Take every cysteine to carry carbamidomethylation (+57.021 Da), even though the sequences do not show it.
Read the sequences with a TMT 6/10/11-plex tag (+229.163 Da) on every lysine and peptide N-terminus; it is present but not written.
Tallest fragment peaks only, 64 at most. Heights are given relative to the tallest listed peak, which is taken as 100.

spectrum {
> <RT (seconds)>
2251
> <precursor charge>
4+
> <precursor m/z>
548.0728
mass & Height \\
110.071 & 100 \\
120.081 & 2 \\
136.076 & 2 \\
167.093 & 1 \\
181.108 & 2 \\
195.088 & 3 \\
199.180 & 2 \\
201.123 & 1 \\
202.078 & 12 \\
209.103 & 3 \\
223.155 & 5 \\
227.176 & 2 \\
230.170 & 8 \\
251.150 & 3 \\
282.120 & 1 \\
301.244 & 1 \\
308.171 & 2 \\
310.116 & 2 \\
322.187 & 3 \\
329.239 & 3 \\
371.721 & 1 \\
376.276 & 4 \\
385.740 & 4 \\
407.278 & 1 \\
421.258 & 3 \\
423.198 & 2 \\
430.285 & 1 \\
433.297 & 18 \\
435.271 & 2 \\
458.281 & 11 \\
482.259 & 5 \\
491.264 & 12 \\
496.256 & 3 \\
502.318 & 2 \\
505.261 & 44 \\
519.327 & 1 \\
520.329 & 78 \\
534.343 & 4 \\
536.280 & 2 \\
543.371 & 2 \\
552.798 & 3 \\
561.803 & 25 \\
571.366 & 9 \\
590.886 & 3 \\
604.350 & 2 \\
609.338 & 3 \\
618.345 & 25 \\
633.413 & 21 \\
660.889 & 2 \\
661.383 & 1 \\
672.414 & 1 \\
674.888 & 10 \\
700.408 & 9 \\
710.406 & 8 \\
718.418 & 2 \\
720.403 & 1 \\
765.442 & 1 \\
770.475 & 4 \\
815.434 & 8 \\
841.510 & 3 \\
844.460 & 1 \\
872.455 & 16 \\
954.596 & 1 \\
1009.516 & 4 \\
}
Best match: VELEN(deam)GHILIAHISGK (99%)
PTMs: deamidation on N5 | Molecular formula: C93[13C]8H167N23[15N]2O28 | Bonds covered: 15 of 15 | Order taken from the database: none
Annotation:
* 110.071 = H immonium
* 167.093 = internal-GH-CO
* 181.108 = internal-AH-CO
* 195.088 = internal-GH
* 199.180 = internal-IL-CO
* 201.123 = internal-IS
* 209.103 = internal-AH
* 223.155 = internal-HI-CO
* 227.176 = internal-IL
* 230.170 = cleaved tag
* 251.150 = internal-HI
* 301.244 = a1
* 308.171 = internal-GHI
* 310.116 = internal-N(deam)GH
* 322.187 = internal-IAH
* 329.239 = b1
* 376.276 = y1
* 385.740 = y5²⁺
* 421.258 = y6²⁺
* 423.198 = internal-N(deam)GHI
* 430.285 = a2
* 433.297 = y2
* 435.271 = internal-LIAH
* 458.281 = b2
* 496.256 = b7-H2O²⁺
* 502.318 = y3-H2O
* 505.261 = b7²⁺
* 520.329 = y3
* 534.343 = y8²⁺
* 543.371 = a3
* 552.798 = b8-H2O²⁺
* 561.803 = b8²⁺
* 571.366 = b3
* 590.886 = y9²⁺
* 609.338 = b9-H2O²⁺
* 618.345 = b9²⁺
* 633.413 = y4
* 672.414 = a4
* 674.888 = b10²⁺
* 700.408 = b4
* 710.406 = b11²⁺
* 770.475 = y5
* 815.434 = b5
* 841.510 = y6
* 844.460 = a6
* 872.455 = b6
* 954.596 = y7
* 1009.516 = b7

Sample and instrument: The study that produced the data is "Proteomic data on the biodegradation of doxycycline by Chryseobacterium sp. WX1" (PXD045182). The sample originates from Chryseobacterium sp. P567. For digestion, trypsin was used. Peptides were fragmented with HCD and the spectra were recorded on Orbitrap Exploris 480.